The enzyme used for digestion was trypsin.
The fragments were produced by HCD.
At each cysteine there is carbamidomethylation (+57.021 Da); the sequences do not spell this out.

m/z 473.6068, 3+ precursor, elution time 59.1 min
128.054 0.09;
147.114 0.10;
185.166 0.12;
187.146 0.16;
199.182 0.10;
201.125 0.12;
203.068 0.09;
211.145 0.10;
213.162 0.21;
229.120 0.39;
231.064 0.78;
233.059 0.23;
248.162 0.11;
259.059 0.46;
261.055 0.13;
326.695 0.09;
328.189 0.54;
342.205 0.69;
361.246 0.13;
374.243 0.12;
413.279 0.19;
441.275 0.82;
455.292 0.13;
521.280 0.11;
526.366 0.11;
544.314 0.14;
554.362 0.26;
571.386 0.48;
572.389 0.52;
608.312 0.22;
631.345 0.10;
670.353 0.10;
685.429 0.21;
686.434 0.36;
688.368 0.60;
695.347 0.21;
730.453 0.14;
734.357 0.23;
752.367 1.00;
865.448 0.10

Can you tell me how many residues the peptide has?
13 residues.

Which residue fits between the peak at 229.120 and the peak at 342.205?
The spacing comes out at 113.085. That corresponds to leucine or isoleucine (L/I), residue mass 113.084.

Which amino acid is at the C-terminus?
K, that is, lysine.

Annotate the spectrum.
ion	m/z
y1	147.114
internal-LV-CO	185.166
a2	201.125
internal-LV	213.162
b2	229.120
internal-DLV	328.189
b3	342.205
y3	374.243
a4	413.279
b4	441.275
y4	521.280
a5	526.366
y5-CH4SO	544.314
b5	554.362
y5	608.312
y6-CH4SO	631.345
y7-CH4SO	688.368
y6	695.347
y7-H2O	734.357
y7	752.367
y8	865.448

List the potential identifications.
IDLVLIGSSM(+15.99)NLK
How sure: almost certain

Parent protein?
Neuronal acetylcholine receptor subunit alpha-3 (CHRNA3, P32297), residues 187 to 199.

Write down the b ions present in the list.
b2, b3, b4 and b5.

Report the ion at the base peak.
m/z 752.367 is identified as y7, representing the last 7 residues (GSSMNLK), charge 1+.